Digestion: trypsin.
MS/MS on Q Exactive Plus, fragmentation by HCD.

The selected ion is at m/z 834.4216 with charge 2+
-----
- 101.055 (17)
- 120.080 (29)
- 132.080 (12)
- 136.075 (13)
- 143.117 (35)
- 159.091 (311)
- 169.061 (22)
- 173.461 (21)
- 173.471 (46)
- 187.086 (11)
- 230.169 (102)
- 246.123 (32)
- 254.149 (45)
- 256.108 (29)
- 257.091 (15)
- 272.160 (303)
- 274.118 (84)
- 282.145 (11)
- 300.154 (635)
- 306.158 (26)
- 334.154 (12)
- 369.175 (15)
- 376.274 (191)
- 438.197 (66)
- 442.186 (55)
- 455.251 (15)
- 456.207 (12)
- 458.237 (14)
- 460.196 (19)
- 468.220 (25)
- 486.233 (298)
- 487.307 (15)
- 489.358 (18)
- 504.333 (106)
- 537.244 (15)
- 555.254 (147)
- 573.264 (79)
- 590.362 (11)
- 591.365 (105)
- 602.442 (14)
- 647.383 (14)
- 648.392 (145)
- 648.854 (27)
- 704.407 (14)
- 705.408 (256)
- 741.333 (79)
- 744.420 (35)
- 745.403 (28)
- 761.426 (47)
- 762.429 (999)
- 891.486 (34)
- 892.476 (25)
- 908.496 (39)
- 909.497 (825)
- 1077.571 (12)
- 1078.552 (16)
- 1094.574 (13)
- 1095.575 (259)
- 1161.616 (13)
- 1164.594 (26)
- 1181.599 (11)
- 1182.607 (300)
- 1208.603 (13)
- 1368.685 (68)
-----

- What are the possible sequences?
  (+42.01)-SGIWSWFGGGSQK(+229.16) [99%]

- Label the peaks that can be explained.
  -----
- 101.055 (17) ?
- 120.080 (29) immonium F
- 132.080 (12) ?
- 136.075 (13) ?
- 143.117 (35) ?
- 159.091 (311) immonium W
- 169.061 (22) b2-H2O
- 173.461 (21) ?
- 173.471 (46) ?
- 187.086 (11) ?
- 230.169 (102) tag ion
- 246.123 (32) int WS-CO
- 254.149 (45) ?
- 256.108 (29) int WS-H2O
- 257.091 (15) ?
- 272.160 (303) a3
- 274.118 (84) int WS
- 282.145 (11) b3-H2O
- 300.154 (635) b3
- 306.158 (26) int WF-CO
- 334.154 (12) int WF
- 369.175 (15) ?
- 376.274 (191) y1
- 438.197 (66) ?
- 442.186 (55) int WSW-H2O
- 455.251 (15) y7++
- 456.207 (12) ?
- 458.237 (14) a4
- 460.196 (19) int WSW
- 468.220 (25) b4-H2O
- 486.233 (298) b4
- 487.307 (15) y2-NH3
- 489.358 (18) ?
- 504.333 (106) y2
- 537.244 (15) ?
- 555.254 (147) b5-H2O
- 573.264 (79) b5
- 590.362 (11) ?
- 591.365 (105) y3
- 602.442 (14) ?
- 647.383 (14) ?
- 648.392 (145) y4
- 648.854 (27) ?
- 704.407 (14) ?
- 705.408 (256) y5
- 741.333 (79) b6-H2O
- 744.420 (35) y6-H2O
- 745.403 (28) y6-NH3
- 761.426 (47) ?
- 762.429 (999) y6
- 891.486 (34) y7-H2O
- 892.476 (25) y7-NH3
- 908.496 (39) ?
- 909.497 (825) y7
- 1077.571 (12) y8-H2O
- 1078.552 (16) y8-NH3
- 1094.574 (13) ?
- 1095.575 (259) y8
- 1161.616 (13) ?
- 1164.594 (26) y9-H2O
- 1181.599 (11) ?
- 1182.607 (300) y9
- 1208.603 (13) ?
- 1368.685 (68) y10
-----

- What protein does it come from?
  Vacuolar-sorting protein SNF7 (CTHT_0052810, G0SDS4, Chaetomium thermophilum), residues 2 to 14.

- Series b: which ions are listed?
  b3, b4 and b5.